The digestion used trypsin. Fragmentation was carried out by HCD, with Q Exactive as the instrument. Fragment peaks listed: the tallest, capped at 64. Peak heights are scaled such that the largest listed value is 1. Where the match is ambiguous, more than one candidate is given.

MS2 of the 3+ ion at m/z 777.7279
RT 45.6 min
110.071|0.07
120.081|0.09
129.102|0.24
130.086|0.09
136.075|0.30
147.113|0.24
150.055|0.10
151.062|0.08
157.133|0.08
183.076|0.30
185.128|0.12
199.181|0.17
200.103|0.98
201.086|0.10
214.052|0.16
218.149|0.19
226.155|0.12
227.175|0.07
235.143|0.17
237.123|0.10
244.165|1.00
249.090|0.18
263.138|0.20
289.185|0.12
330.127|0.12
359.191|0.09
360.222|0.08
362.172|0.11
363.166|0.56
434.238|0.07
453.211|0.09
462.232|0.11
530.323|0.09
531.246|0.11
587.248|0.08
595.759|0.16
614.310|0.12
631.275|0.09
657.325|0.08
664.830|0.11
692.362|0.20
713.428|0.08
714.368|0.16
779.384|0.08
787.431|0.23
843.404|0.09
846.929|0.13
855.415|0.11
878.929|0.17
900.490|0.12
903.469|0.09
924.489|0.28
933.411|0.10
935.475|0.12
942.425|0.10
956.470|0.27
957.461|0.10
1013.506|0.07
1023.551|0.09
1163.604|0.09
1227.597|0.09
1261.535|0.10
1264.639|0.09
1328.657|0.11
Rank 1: AQYVLAEEVTGM(+15.99)VHGAEGLAAAK [very high, 99%]
Molecular formula: C101H163N27O34S
Explained intensity: 58%
Backbone bonds with an ion: 16 of 22
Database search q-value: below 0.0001
Peak annotations: 110.07 imm. H, 129.10 y1-H2O, 130.09 y1-NH3, 136.08 imm. Y, 147.11 y1, 157.13 int. LA-CO, 183.08 b2-NH3, 185.13 int. LA, 200.10 b2, 201.09 int. AE, 218.15 y2, 235.14 int. YV-CO, 263.14 int. YV, 289.19 y3, 330.13 int. AEE, 360.22 y4, 363.17 b3, 434.24 a4, 462.23 b4, 530.32 y6, 614.31 y13(2+), 664.83 y14(2+), 714.37 y15(2+), 787.43 y9, 843.40 y17(2+), 846.93 y18-CH4SO(2+), 878.93 y18(2+), 903.47 y19-CH4SO(2+), 924.49 y10, 935.48 y19(2+), 1023.55 y11, 1227.60 y13, 1328.66 y14